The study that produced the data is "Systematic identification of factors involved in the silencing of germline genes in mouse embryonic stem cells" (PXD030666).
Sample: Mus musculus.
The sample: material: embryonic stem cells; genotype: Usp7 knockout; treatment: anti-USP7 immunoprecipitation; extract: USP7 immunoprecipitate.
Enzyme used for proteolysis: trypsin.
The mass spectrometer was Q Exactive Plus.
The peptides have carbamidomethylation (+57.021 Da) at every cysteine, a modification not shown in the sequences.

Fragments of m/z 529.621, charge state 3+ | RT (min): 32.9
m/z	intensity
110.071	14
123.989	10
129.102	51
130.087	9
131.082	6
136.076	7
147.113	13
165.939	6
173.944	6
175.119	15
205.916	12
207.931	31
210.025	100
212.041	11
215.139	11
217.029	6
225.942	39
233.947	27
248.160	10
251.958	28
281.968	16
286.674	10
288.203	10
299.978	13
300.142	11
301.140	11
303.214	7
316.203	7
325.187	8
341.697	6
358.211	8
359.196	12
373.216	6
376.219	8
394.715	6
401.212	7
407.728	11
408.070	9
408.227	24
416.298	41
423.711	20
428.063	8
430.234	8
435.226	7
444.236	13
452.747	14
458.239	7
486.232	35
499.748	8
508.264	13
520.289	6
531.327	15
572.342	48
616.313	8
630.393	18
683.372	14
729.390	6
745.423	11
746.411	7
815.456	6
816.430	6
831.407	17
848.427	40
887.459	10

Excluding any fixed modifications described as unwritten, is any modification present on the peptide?
No, there is none to report.

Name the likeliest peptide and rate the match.
1. KSREDLSAQPVQTK	confident, 99%

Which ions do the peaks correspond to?
y1+ (147.113); y2+ (248.160); y3+ (376.219); y5+ (572.342); y5++ (286.674); b5+ (616.313); b6+ (729.390); b7+ (816.430); b8+ (887.459); b8++ (444.236); b9++ (508.264); y1-H2O+ (129.102); y1-NH3+ (130.087); y3-H2O+ (358.211); y3-NH3+ (359.196); y6-NH3+ (683.372); y6-H2O++ (341.697); b5-NH3++ (300.142); b8-H2O++ (435.226); b9-NH3++ (499.748); int QPV (325.187)

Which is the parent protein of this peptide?
Tight junction protein 1 (Tjp1, P39447), residues 616 to 629.

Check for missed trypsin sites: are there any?
Yes; the enzyme missed 2, after K1 and R3.

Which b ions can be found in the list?
b5, b6, b7, b8 and b9.